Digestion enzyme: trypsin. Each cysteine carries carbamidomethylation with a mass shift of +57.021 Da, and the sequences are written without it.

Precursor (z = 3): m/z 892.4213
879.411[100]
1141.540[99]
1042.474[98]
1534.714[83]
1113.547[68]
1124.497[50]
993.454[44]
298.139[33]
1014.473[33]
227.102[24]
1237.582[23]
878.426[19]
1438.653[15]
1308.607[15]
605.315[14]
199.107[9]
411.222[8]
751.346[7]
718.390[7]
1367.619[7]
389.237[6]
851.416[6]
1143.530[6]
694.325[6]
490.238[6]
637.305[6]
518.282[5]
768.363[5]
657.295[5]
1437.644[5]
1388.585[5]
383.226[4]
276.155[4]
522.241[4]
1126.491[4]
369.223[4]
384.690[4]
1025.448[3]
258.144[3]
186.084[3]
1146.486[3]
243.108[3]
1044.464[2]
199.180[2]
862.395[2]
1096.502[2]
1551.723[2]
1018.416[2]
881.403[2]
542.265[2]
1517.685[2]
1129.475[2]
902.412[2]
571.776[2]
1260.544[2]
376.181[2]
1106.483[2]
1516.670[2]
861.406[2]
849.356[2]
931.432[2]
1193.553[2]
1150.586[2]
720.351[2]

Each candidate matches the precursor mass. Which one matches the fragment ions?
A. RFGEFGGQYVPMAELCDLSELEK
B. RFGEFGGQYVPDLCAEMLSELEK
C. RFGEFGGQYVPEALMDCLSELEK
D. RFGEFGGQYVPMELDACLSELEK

C, RFGEFGGQYVPEALMDCLSELEK. Ion types: b and y; matched: 16 for A, 15 for B, 22 for C and 16 for D.

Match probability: 0.99
Peak annotations:
* 199.107 = internal PE-CO
* 227.102 = internal PE
* 243.108 = internal GGQ
* 258.144 = y2-H2O
* 276.155 = y2
* 298.139 = internal PEA
* 376.181 = b7²⁺
* 389.237 = y3
* 411.222 = internal PEAL
* 490.238 = b4
* 518.282 = y4
* 542.265 = internal PEALM
* 605.315 = y5
* 637.305 = b5
* 694.325 = b6
* 718.390 = y6
* 751.346 = b7
* 851.416 = a8
* 861.406 = b8-H2O
* 862.395 = b8-NH3
* 878.426 = y7
* 879.411 = b8
* 993.454 = y8
* 1014.473 = a9
* 1025.448 = b9-NH3
* 1042.474 = b9
* 1106.483 = y9-H2O
* 1113.547 = a10
* 1124.497 = y9
* 1141.540 = b10
* 1237.582 = y10
* 1308.607 = y11
* 1367.619 = b12
* 1437.644 = y12
* 1438.653 = b13
* 1517.685 = y13-NH3
* 1534.714 = y13